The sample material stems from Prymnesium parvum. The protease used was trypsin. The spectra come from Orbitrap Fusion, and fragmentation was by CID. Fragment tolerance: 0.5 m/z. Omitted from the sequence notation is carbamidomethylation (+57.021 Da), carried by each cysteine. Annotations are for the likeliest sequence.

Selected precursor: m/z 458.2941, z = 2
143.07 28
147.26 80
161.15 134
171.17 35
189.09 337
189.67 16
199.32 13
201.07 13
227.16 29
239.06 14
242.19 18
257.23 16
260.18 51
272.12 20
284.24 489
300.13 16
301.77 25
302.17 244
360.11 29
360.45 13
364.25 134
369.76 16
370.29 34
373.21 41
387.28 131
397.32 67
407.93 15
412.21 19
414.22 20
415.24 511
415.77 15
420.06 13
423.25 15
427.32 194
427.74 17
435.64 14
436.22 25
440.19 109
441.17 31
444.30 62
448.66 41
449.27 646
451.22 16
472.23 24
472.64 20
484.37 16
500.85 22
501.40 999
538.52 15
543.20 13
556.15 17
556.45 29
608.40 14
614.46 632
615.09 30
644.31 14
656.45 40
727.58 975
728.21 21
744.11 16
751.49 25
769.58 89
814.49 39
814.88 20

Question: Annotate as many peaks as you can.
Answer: y1+ = 147.26 | a2+ = 161.15 | b2-H2O+ = 171.17 | b2+ = 189.09 | y2+ = 260.18 | b3-H2O+ = 284.24 | b3+ = 302.17 | y7++ = 364.25 | y3+ = 373.21 | a4+ = 387.28 | b4-H2O+ = 397.32 | b4+ = 415.24 | y4-NH3+ = 427.32 | prec-H2O++ = 449.27 | b5+ = 472.23 | y5+ = 501.40 | y6+ = 614.46 | b7+ = 656.45 | y7+ = 727.58 | b8-H2O+ = 751.49 | b8+ = 769.58 | y8+ = 814.49

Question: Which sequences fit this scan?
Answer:
* TSLLGALLK [99%]

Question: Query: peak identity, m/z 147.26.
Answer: m/z 147.26 is assigned as y1+, that is, the last residue (K), charge 1+.

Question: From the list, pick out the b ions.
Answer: b2, b3, b4, b5, b7 and b8.

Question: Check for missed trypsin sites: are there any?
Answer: None.